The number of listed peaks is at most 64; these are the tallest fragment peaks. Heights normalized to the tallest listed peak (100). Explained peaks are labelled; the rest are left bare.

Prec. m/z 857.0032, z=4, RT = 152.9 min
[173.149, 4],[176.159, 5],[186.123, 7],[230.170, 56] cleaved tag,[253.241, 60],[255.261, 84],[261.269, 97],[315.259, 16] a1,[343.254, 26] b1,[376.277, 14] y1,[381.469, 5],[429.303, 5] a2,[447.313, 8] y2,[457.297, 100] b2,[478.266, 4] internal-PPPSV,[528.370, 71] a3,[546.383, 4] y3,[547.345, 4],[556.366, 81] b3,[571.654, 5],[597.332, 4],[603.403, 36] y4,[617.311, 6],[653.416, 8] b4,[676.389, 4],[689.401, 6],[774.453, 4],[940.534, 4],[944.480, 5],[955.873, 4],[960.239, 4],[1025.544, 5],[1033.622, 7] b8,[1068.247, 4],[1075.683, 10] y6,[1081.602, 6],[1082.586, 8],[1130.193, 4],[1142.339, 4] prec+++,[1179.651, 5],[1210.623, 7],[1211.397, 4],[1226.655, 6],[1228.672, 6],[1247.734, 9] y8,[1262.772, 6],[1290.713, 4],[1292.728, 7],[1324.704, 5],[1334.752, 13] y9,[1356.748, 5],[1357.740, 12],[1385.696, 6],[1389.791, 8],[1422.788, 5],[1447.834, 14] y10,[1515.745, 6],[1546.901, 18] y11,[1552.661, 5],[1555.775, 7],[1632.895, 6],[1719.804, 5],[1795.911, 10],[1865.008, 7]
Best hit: (tmt)-INVPPPSVMK(tmt)DEIVISGDK(tmt)DGVAK(tmt)
Reliability: confident, 99%
Alternative assignments: none found
Formula: C142[13C]16H266N32[15N]4O44S
Precursor error: +0.4 ppm
Share of listed intensity explained: 52%
Bond coverage: 14 of 23
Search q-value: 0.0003
Measured neutral mass: 3423.984 Da
Order not shown by the fragments: P5-V8, M9-I13, G17-D18, K19-D20

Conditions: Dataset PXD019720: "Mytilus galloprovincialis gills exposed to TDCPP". The sample was taken from Mytilus galloprovincialis. Sample conditions: run type: fraction series; material: gills; mixed conditions: control, solvent control (acetone) and TDCPP 10 µg/L at 7 and 28 days; extract: high pH reversed-phase peptide fraction; fraction: fraction 6. enzyme=trypsin. Data acquired on LTQ Orbitrap Elite.